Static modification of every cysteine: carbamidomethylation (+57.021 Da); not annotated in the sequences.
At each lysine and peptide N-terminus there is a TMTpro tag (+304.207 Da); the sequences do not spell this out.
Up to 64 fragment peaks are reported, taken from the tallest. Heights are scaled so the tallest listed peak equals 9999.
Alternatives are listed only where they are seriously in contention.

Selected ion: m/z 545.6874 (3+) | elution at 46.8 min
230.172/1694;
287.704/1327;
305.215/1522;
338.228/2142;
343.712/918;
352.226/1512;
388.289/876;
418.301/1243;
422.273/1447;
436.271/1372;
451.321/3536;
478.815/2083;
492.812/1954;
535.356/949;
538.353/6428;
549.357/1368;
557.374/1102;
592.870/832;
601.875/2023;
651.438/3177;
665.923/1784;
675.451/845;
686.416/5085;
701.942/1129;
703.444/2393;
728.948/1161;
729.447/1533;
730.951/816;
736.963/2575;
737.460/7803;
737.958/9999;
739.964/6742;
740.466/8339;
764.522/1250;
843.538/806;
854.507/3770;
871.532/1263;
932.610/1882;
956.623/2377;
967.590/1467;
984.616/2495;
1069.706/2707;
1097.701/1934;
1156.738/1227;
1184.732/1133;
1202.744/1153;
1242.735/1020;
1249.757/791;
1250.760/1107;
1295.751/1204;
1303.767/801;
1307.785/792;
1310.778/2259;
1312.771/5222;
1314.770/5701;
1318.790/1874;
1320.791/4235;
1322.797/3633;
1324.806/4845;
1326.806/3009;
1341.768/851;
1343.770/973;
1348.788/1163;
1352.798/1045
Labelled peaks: 451.321 -> y1 +K, 538.353 -> y2 +S, 651.438 -> y3 +L, 764.522 -> y4 +L, 932.610 -> y6 +PA, 418.301 -> b1 +I, 287.704 -> b2^2 +R, 703.444 -> b3 +E, 352.226 -> b3^2, 871.532 -> b5 +PA, 436.271 -> b5^2, 984.616 -> b6 +L, 492.812 -> b6^2, 1097.701 -> b7 +L, 549.357 -> b7^2, 1184.732 -> b8 +S, 592.870 -> b8^2, 557.374 -> b2-17, 686.416 -> b3-17, 343.712 -> b3-17^2, 854.507 -> b5-17, 967.590 -> b6-17, 675.451 -> a3, 843.538 -> a5, 956.623 -> a6, 1069.706 -> a7, 1156.738 -> a8, 305.215 -> tag ion
Leading candidate: IREPALLSK
ID confidence: almost certain
Molecular formula: C62[13C]14H133N15[15N]4O19 | Calculated monoisotopic mass: 1634.0376 Da | Intensity explained: 38% | Cleavages seen: 7 of 8 | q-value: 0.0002 | Source protein: Helicase-like transcription factor (HLTF, Q14527) | Location: 515-523 | Neutral mass: 1634.040 Da | Order not shown by the fragments: P4-A5

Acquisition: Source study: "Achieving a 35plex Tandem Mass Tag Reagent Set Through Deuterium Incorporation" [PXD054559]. The origin of the sample is Homo sapiens. Sample details: material: cells. Protein digestion was performed with trypsin. For these spectra the fragmentation method was HCD.